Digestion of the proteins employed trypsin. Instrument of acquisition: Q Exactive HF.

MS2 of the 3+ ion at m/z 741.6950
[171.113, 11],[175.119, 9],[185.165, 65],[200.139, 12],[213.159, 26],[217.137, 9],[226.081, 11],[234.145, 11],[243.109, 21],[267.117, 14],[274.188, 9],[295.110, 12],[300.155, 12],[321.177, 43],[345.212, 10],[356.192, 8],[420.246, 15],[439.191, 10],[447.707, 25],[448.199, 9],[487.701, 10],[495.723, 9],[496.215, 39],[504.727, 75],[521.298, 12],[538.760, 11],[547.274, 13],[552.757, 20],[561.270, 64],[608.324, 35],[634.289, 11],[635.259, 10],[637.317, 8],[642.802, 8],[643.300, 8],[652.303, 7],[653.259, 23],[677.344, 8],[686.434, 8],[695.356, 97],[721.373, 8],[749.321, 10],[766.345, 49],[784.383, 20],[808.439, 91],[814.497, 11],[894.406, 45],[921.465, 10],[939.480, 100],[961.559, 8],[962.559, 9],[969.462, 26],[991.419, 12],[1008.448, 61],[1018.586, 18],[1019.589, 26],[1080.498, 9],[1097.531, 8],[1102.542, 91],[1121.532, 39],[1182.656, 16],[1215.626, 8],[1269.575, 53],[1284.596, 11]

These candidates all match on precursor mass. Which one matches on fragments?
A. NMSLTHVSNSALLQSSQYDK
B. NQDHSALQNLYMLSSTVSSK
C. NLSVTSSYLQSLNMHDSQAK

Answer: B
The b and y ion matches total 1 for A, 20 for B and 0 for C.

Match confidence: 0.99
Marked peaks: 226.081 -> b2-NH3 | 234.145 -> y2 | 243.109 -> b2 | 267.117 -> YM-CO internal | 295.110 -> YM internal | 321.177 -> y3 | 356.192 -> LQN internal | 420.246 -> y4 | 439.191 -> b8-NH3++ | 447.707 -> b8++ | 495.723 -> b9-H2O++ | 496.215 -> b9-NH3++ | 504.727 -> b9++ | 552.757 -> b10-NH3++ | 561.270 -> b10++ | 608.324 -> y6 | 634.289 -> b11-NH3++ | 635.259 -> b6-H2O | 642.802 -> b11++ | 643.300 -> b11++ isotope | 653.259 -> b6 | 677.344 -> y7-H2O | 695.356 -> y7 | 749.321 -> b7-NH3 | 766.345 -> b7 | 808.439 -> y8 | 894.406 -> b8 | 921.465 -> y9-H2O | 939.480 -> y9 | 991.419 -> b9-NH3 | 1008.448 -> b9 | 1102.542 -> y10 | 1121.532 -> b10 | 1215.626 -> y11 | 1284.596 -> b11